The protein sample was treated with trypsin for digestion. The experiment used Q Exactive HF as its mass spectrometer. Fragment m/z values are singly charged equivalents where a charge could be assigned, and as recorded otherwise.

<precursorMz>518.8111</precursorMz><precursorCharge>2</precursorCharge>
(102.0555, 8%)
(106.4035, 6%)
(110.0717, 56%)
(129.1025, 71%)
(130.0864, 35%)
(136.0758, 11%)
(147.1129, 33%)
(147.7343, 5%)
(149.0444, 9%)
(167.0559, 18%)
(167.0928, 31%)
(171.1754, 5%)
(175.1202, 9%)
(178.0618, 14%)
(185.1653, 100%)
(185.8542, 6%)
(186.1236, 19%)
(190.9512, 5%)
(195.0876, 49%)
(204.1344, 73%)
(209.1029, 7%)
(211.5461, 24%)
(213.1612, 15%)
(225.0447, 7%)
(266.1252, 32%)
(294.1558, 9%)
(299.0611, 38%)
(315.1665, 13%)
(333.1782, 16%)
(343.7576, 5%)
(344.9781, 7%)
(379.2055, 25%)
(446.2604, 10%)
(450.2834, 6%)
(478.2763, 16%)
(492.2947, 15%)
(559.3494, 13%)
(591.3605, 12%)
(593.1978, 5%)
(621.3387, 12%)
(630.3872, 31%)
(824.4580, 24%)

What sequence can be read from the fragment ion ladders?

Precursor m/z = 518.8111, charge = 2+, neutral mass = 1035.608 Da.

y series, reading in from the C-terminus, initial value water plus a proton (19.018):
y1 147.1129: +128.0951 = K
y2 204.1344: +57.0215 = G
y3 333.1782: +129.0438 = E
y4 446.2604: +113.0822 = L/I
y5 559.3494: +113.0890 = L/I
y6 630.3872: +71.0378 = A
y8 824.4580: +194.0708 = a gap (could be G + H, in either order)
Step from the last y ion to MH+: 212.16 = a gap (could be L/I + V, in either order)

The b series is read from the N-terminus and starts from a proton (1.007):
b2 213.1612: +212.1539 = a gap (could be L/I + V, in either order)
b? 478.2763: +265.1151 = a gap (could be H + Q, in either order)
b? 591.3605: +113.0842 = L/I

So far the sequence reads [212.1539][194.0708]ALLEGK, with masses in place of the unread parts. Leu and Ile weigh the same, so both are written L.

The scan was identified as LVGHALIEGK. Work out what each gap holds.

212.1539: LV, 212.152 by calculation
194.0708: GH, 194.080 by calculation
Calculated mass 1035.608 Da; observed 1035.608 Da.

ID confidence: 0.99
Assignments: a2 (185.1653), y2 (204.1344), y1-H2O (129.1025), imm(H) (110.0717), int GH (195.0876), y1-NH3 (130.0864), y1 (147.1129), int GHA (266.1252), y6 (630.3872), int GH-CO (167.0928), y8 (824.4580), y2-H2O (186.1236), b5 (478.2763), y3 (333.1782), b2 (213.1612), y3-H2O (315.1665), y5 (559.3494), b6 (591.3605), y4 (446.2604), int VGH (294.1558), imm(E) (102.0555), int HA (209.1029), a5 (450.2834)